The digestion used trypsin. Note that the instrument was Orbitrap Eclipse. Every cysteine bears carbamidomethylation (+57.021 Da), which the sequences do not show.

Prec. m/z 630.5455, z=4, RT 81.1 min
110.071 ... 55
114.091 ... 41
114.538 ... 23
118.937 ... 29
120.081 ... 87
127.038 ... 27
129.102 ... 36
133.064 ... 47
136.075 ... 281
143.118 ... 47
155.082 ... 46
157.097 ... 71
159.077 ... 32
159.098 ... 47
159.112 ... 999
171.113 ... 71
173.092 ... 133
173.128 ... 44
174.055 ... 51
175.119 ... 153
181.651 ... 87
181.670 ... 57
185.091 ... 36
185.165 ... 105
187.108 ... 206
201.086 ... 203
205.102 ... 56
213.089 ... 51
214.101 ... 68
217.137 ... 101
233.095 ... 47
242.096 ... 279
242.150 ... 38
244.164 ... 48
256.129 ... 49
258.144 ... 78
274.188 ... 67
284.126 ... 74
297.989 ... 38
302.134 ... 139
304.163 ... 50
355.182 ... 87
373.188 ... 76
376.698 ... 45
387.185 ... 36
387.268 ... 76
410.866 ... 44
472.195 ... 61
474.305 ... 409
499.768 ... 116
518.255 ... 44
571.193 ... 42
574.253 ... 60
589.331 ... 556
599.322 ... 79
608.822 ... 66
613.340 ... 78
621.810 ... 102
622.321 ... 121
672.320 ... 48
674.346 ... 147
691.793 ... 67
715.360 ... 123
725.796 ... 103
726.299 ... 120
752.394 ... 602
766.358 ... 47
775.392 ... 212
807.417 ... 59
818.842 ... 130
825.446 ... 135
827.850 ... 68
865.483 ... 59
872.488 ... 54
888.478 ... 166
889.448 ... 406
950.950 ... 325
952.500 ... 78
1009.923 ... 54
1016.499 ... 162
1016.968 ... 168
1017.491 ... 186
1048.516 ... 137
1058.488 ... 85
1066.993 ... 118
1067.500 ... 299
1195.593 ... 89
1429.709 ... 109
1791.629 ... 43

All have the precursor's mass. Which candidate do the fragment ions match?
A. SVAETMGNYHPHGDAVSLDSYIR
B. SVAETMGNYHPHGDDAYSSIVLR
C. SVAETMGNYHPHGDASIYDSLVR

Answer C: SVAETMGNYHPHGDASIYDSLVR.

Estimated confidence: firm, 99%
Peak annotations: 175.119 -> y1+ | 274.188 -> y2+ | 387.268 -> y3+ | 474.305 -> y4+ | 589.331 -> y5+ | 752.394 -> y6+ | 376.698 -> y6++ | 865.483 -> y7+ | 952.500 -> y8+ | 1195.593 -> y11+ | 1429.709 -> y13+ | 715.360 -> y13++ | 950.950 -> y17++ | 1066.993 -> y19++ | 187.108 -> b2+ | 258.144 -> b3+ | 387.185 -> b4+ | 827.850 -> b16++ | 1058.488 -> y19-NH3++ | 818.842 -> b16-H2O++ | 159.112 -> a2+ | 143.118 -> VA-CO internal | 159.077 -> AS internal | 171.113 -> VA internal | 173.092 -> AE-CO internal | 201.086 -> AE internal | 205.102 -> TM-CO internal | 233.095 -> TM internal | 284.126 -> AET-H2O internal | 302.134 -> AET internal | 472.195 -> GNYH internal | 110.071 -> H immonium | 136.075 -> Y immonium
Further peaks fit a co-eluting peptide: MLQLTGVVDER (2+, m/z 630.84): 304.163 -> y2+ | 373.188 -> b3+ | 518.255 -> y4+ | 674.346 -> y6+ | 775.392 -> y7+ | 888.478 -> y8+